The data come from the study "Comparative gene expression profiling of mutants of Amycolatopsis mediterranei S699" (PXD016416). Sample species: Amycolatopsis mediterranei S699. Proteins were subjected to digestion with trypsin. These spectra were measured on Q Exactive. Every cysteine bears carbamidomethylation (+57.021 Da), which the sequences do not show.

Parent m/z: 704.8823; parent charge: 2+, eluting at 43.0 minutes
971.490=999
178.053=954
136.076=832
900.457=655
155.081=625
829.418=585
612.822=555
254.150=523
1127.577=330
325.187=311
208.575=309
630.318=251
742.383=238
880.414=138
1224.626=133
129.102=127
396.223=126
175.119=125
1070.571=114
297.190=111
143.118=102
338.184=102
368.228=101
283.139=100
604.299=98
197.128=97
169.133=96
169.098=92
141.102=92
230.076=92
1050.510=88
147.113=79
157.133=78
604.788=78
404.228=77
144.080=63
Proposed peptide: IAPGVAASYLQYR 99%
Chemical formula: C65H101N17O18
Monoisotopic mass: 1407.7510 Da
Precursor error: -0.7 ppm
Explained intensity: 70%
Backbone bonds with an ion: 9 of 12
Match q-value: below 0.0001
Source protein: Methyltransferase (RAM_40910, A0A9R0UD64)
Neutral mass: 1407.750 Da
Fragment annotation:
971.490=999 [y8]
178.053=954 [n/a]
136.076=832 [Y immonium]
900.457=655 [y7]
155.081=625 [int(PG)]
829.418=585 [y6]
612.822=555 [y11^2+]
254.150=523 [int(PGV)]
1127.577=330 [y10]
325.187=311 [int(APGV)]
208.575=309 [n/a]
630.318=251 [n/a]
742.383=238 [y5]
880.414=138 [n/a]
1224.626=133 [y11]
129.102=127 [n/a]
396.223=126 [int(PGVAA)]
175.119=125 [y1]
1070.571=114 [y9]
297.190=111 [n/a]
143.118=102 [n/a]
338.184=102 [y2]
368.228=101 [n/a]
283.139=100 [n/a]
604.299=98 [y11-NH3^2+]
197.128=97 [n/a]
169.133=96 [n/a]
169.098=92 [int(AP)]
141.102=92 [int(AP-CO)]
230.076=92 [n/a]
1050.510=88 [n/a]
147.113=79 [n/a]
157.133=78 [a2]
604.788=78 [n/a]
404.228=77 [n/a]
144.080=63 [n/a]